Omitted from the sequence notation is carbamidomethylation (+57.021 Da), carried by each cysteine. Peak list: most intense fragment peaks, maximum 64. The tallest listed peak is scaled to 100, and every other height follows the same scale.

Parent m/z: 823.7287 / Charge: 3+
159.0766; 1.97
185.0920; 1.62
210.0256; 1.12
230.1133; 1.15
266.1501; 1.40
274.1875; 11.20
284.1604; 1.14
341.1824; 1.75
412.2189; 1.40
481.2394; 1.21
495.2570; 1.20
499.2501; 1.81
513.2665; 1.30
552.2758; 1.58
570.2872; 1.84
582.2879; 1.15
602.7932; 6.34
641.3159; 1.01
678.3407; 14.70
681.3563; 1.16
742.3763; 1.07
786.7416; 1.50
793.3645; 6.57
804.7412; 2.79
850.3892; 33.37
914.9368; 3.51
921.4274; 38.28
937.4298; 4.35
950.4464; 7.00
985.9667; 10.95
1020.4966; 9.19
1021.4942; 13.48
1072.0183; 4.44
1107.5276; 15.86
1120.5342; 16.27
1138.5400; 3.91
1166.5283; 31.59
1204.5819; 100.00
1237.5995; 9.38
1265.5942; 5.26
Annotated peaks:
- 274.1875: y2 +VR
- 678.3407: y6
- 793.3645: y7 +D
- 850.3892: y8 +G
- 921.4274: y9 +A
- 1020.4966: y10 +V
- 1107.5276: y11 +S
- 1204.5819: y12 +P
- 602.7932: y12^2
- 914.9368: y18^2
- 950.4464: y19^2 +A
- 985.9667: y20^2 +A
- 1021.4942: y21^2 +A
- 1072.0183: y22^2 +T
- 1120.5342: y23^2 +P
- 159.0766: b2 +SA
- 230.1133: b3 +A
- 499.2501: b6 +PTA
- 570.2872: b7 +A
- 742.3763: b9 +AT
- 1166.5283: b13
- 1265.5942: b14 +V
- 481.2394: b6-H2O
- 552.2758: b7-H2O
- 1138.5400: a13
- 1237.5995: a14
- 185.0920: internal-PS
- 266.1501: internal-VPS-H2O
- 284.1604: internal-VPS
- 341.1824: internal-AAPT
- 412.2189: internal-PTAAA
- 513.2665: internal-PTAAAT
Call: SAAPTAAATSVSEVPSVAGDSTTDVR, carrying a sodium ion in place of a proton (+21.982 Da) at an undetermined site, probability 0.90
From protein: Uncharacterized protein (CHLRE_03g196900v5, A8IWT7); Location: 149-174; Neutral mass: 2468.164 Da

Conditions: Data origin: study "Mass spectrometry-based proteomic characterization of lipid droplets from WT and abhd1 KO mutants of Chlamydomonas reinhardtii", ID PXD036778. Organism: Chlamydomonas reinhardtii. Lipid droplets isolated by sucrose gradient flotation from French-press lysed N-starved cells, detergent and salt washed, trypsin digested, nanoLC-MS/MS on Q Exactive HF, label-free. Sample conditions: material: isolated lipid droplets; treatment: nitrogen starvation; genotype: abhd1-2 knockout. Digestion of the proteins employed trypsin. The instrument was Q Exactive HF.